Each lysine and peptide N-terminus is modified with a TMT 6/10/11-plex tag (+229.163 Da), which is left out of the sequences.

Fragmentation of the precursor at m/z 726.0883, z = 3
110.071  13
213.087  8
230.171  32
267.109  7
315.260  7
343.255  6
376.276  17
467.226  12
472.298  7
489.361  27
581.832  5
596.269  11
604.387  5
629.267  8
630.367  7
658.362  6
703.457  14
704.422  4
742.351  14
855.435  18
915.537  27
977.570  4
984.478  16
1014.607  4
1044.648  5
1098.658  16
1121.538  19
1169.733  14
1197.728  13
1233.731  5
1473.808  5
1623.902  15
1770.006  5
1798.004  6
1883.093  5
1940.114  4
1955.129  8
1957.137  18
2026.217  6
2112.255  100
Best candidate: IEGEM(ox)KVPDVDIK
Probability: 0.99
Also possible: none found
Mods: oxidation on M5
Chemical formula: C88[13C]12H169N18[15N]3O29S
Calculated mass: 2175.2429 Da
Mass error: +0.1 ppm
Bond coverage: 9 of 12
Observed mass: 2175.243 Da
Residues the ladder does not order: G3-E4, M5-K6, P8-D9
Annotation: y1+ = 376.28; y2+ = 489.36; y3+ = 604.39; y4+ = 703.46; y6+ = 915.54; y7+ = 1014.61; b1+ = 343.26; b2+ = 472.30; b4+ = 658.36; b6++ = 581.83; b9+ = 1473.81; y12-CH4SO+ = 1770.01; b6-CH4SO+ = 1098.66; b7-CH4SO+ = 1197.73; b11-CH4SO+ = 1623.90; a1+ = 315.26; a4+ = 630.37; whole tag = 230.17

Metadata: Sample from Canis lupus familiaris. Conditions of this sample: strain: MDCK-II. Cleaved with trypsin. The spectra were recorded on Orbitrap Fusion Lumos.